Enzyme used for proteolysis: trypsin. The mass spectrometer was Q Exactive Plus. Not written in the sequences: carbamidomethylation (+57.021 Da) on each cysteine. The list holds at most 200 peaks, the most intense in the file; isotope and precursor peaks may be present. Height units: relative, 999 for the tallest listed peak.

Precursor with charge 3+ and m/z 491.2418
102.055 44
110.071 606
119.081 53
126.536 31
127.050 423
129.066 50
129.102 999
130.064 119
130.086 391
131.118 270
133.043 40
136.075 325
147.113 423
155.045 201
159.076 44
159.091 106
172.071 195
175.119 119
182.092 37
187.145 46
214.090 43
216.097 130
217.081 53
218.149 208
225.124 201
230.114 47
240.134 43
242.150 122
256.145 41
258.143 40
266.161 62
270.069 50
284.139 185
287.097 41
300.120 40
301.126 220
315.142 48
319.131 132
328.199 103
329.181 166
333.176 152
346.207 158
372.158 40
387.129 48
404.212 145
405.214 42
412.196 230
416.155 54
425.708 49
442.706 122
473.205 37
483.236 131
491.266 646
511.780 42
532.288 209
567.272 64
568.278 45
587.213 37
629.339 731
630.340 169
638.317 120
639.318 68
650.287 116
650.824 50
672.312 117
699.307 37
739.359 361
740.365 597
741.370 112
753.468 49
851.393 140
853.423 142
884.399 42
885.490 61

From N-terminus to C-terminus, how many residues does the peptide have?
Residue count: 12.

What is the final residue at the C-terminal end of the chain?
Lysine [K].

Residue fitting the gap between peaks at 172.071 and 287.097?
A residue mass of 115.027, that of aspartate (D), matches the observed gap of 115.026.

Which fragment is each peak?
147.113 y1 +K, 218.149 y2 +A, 346.207 y3 +Q, 532.288 y4 +W, 629.339 y5 +P, 885.490 y7 +KQ, 511.780 y8²⁺ +H, 650.824 y10²⁺ +DY, 172.071 b2 +GN, 287.097 b3 +D, 587.213 b5 +YH, 129.102 y1-H2O, 130.086 y1-NH3, 328.199 y3-H2O, 329.181 y3-NH3, 740.365 y6-NH3, 155.045 b2-NH3, 270.069 b3-NH3, 256.145 int(PW-CO), 266.161 int(HK), 284.139 int(PW), 301.126 int(YH), 315.142 int(WQ), 412.196 int(QPW), 416.155 int(DYH), 483.236 int(PWQA), 110.071 immonium H, 136.075 immonium Y, 159.091 immonium W, 630.340 y5 iso1, 741.370 y6-NH3 iso1

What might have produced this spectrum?
GNDYHKQPWQAK, 99%